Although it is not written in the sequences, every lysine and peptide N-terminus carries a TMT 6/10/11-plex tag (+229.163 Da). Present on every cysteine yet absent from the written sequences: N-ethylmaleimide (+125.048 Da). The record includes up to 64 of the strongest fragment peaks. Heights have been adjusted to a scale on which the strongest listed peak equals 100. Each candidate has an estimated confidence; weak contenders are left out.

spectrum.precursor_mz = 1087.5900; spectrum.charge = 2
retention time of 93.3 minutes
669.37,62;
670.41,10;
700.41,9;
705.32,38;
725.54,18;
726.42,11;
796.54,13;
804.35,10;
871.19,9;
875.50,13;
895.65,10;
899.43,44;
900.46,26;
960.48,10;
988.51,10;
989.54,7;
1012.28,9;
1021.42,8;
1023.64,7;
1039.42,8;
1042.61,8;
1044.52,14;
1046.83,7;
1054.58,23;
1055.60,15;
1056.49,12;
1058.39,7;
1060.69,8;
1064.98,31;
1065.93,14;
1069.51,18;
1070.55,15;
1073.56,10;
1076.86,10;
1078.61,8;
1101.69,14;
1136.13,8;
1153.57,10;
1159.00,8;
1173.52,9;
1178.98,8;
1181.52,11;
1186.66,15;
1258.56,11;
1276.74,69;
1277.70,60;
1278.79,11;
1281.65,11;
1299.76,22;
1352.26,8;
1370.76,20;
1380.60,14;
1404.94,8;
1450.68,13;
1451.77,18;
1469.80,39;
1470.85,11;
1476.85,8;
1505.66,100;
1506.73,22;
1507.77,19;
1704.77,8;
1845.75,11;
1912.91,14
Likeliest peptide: VAGPN[+0.9840]GYAILLAVPGSSDSR, 0.98
PTMs: deamidation on N5
Chemical formula: C93[13C]4H157N24[15N]O31
Error: +3.3 ppm
Share of listed intensity explained: 43%
Backbone bonds with an ion: 9 of 19
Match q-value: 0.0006
Protein match: RNA-binding protein 15 (Rbm15, Q0VBL3)
Protein positions: 852-871
Protein's organism: Mus musculus
Measured neutral mass: 2173.165 Da
Residues the ladder does not order: V1-N5, Y7-A8, P14-D18, S19-R20
Fragment annotation:
669.37,62 <b5>;
670.41,10 <b5 13C>;
700.41,9 <unassigned>;
705.32,38 <y7>;
725.54,18 <unassigned>;
726.42,11 <b6>;
796.54,13 <unassigned>;
804.35,10 <y8>;
871.19,9 <unassigned>;
875.50,13 <y9>;
895.65,10 <unassigned>;
899.43,44 <unassigned>;
900.46,26 <unassigned>;
960.48,10 <b8>;
988.51,10 <y10>;
989.54,7 <y10 13C>;
1012.28,9 <unassigned>;
1021.42,8 <unassigned>;
1023.64,7 <unassigned>;
1039.42,8 <unassigned>;
1042.61,8 <unassigned>;
1044.52,14 <unassigned>;
1046.83,7 <unassigned>;
1054.58,23 <unassigned>;
1055.60,15 <unassigned>;
1056.49,12 <unassigned>;
1058.39,7 <unassigned>;
1060.69,8 <unassigned>;
1064.98,31 <unassigned>;
1065.93,14 <unassigned>;
1069.51,18 <unassigned>;
1070.55,15 <unassigned>;
1073.56,10 <b9>;
1076.86,10 <unassigned>;
1078.61,8 <precursor-H2O++>;
1101.69,14 <y11>;
1136.13,8 <unassigned>;
1153.57,10 <unassigned>;
1159.00,8 <unassigned>;
1173.52,9 <unassigned>;
1178.98,8 <unassigned>;
1181.52,11 <unassigned>;
1186.66,15 <b10>;
1258.56,11 <unassigned>;
1276.74,69 <unassigned>;
1277.70,60 <unassigned>;
1278.79,11 <unassigned>;
1281.65,11 <b11-H2O>;
1299.76,22 <b11>;
1352.26,8 <unassigned>;
1370.76,20 <b12>;
1380.60,14 <unassigned>;
1404.94,8 <unassigned>;
1450.68,13 <unassigned>;
1451.77,18 <b13-H2O>;
1469.80,39 <b13>;
1470.85,11 <b13 13C>;
1476.85,8 <unassigned>;
1505.66,100 <y15>;
1506.73,22 <y15 13C>;
1507.77,19 <unassigned>;
1704.77,8 <unassigned>;
1845.75,11 <unassigned>;
1912.91,14 <b18>

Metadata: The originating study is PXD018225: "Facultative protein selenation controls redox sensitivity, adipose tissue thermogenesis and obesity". The sample was obtained from Mus musculus. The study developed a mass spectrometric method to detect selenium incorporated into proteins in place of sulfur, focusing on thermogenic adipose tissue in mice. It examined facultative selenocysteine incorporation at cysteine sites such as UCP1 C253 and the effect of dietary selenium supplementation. Proteins were cut into peptides with trypsin. How were the spectra acquired? On LTQ Orbitrap Velos, using CID. Fragment masses are of low resolution, good to about 0.5 m/z.